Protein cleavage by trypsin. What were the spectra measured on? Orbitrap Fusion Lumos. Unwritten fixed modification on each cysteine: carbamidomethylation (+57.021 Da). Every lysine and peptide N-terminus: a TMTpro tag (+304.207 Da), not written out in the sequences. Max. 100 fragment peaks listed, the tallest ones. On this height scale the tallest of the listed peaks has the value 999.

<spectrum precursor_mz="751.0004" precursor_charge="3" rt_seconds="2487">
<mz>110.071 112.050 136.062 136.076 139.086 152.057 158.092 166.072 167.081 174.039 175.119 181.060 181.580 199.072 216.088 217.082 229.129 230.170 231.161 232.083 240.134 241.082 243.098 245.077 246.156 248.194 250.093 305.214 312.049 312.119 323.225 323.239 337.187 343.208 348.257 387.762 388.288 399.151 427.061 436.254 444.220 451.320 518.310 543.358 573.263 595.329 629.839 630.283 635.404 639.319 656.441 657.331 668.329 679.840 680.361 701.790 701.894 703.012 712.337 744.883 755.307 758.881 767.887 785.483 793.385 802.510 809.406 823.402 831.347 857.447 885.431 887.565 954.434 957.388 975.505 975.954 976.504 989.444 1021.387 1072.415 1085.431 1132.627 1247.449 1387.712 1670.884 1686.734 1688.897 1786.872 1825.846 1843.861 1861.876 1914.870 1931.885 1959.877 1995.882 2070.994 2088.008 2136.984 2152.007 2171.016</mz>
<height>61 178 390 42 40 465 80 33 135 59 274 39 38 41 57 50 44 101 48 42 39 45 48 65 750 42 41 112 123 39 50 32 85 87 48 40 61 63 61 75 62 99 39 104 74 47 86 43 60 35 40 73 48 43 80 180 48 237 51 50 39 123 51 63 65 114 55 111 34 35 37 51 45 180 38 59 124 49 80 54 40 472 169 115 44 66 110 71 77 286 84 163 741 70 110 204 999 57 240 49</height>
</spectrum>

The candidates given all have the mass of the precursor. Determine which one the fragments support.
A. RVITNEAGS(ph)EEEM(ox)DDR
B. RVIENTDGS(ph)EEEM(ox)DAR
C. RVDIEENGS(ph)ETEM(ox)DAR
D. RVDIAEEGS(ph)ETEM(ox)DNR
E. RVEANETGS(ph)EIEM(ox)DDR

Result: B, RVIENTDGS(ph)EEEM(ox)DAR.

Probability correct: 99%
Annotated peaks:
175.119  y1
246.156  y2
231.161  b1²⁺
802.510  b4
1132.627  b7
595.329  b8²⁺
158.092  y1-NH3
229.129  y2-NH3
444.220  y4-CH4SO
573.263  y5-CH4SO
831.347  y7-CH4SO
1021.387  y9-H3PO4
543.358  b2-NH3
656.441  b3-NH3
785.483  b4-NH3
629.839  b9-H3PO4²⁺
1387.712  b10-H3PO4
758.881  b11-H3PO4²⁺
823.402  b12-H3PO4²⁺
954.434  b14-H3PO4²⁺
305.214  intact tag